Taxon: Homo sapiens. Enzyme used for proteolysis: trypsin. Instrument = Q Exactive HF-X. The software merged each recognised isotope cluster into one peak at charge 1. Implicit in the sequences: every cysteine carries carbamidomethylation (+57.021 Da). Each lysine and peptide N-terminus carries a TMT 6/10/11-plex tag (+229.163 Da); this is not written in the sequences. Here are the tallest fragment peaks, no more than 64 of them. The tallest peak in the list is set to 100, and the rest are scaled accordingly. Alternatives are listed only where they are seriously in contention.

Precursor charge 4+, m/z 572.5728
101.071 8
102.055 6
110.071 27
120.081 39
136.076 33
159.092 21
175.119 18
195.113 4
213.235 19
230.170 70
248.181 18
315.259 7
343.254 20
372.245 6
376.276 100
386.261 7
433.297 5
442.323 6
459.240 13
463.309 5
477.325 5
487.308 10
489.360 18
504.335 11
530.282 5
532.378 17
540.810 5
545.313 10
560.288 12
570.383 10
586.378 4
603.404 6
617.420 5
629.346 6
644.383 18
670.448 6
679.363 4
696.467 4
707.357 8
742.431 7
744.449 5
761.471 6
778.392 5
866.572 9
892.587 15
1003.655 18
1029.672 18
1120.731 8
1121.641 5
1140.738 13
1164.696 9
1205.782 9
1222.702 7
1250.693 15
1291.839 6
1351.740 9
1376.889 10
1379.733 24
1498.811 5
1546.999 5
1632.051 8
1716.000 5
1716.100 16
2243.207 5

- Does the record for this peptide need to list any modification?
  Modifications to report: none.

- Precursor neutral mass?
  From (m/z − 1.00728) × 4 we get 2286.262 Da.

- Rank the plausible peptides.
  NDTFWKEFGTNIK (prob. 99%)

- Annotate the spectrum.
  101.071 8 unknown
102.055 6 imm(E)
110.071 27 unknown
120.081 39 imm(F)
136.076 33 unknown
159.092 21 imm(W)
175.119 18 unknown
195.113 4 unknown
213.235 19 unknown
230.170 70 whole tag
248.181 18 unknown
315.259 7 unknown
343.254 20 unknown
372.245 6 unknown
376.276 100 y1
386.261 7 unknown
433.297 5 unknown
442.323 6 unknown
459.240 13 b2
463.309 5 unknown
477.325 5 unknown
487.308 10 unknown
489.360 18 y2
504.335 11 unknown
530.282 5 unknown
532.378 17 unknown
540.810 5 unknown
545.313 10 unknown
560.288 12 b3
570.383 10 unknown
586.378 4 y3-NH3
603.404 6 y3
617.420 5 unknown
629.346 6 unknown
644.383 18 unknown
670.448 6 unknown
679.363 4 a4
696.467 4 unknown
707.357 8 b4
742.431 7 unknown
744.449 5 y5-NH3
761.471 6 y5
778.392 5 unknown
866.572 9 unknown
892.587 15 unknown
1003.655 18 unknown
1029.672 18 unknown
1120.731 8 unknown
1121.641 5 unknown
1140.738 13 unknown
1164.696 9 unknown
1205.782 9 unknown
1222.702 7 a6
1250.693 15 b6
1291.839 6 unknown
1351.740 9 a7
1376.889 10 unknown
1379.733 24 b7
1498.811 5 unknown
1546.999 5 unknown
1632.051 8 unknown
1716.000 5 unknown
1716.100 16 unknown
2243.207 5 unknown

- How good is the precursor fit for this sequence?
  Error +0.2 ppm vs. calculated m/z 572.5727.

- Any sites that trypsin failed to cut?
  Missed sites: 1, after K6.

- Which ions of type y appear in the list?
  y1, y2, y3 and y5.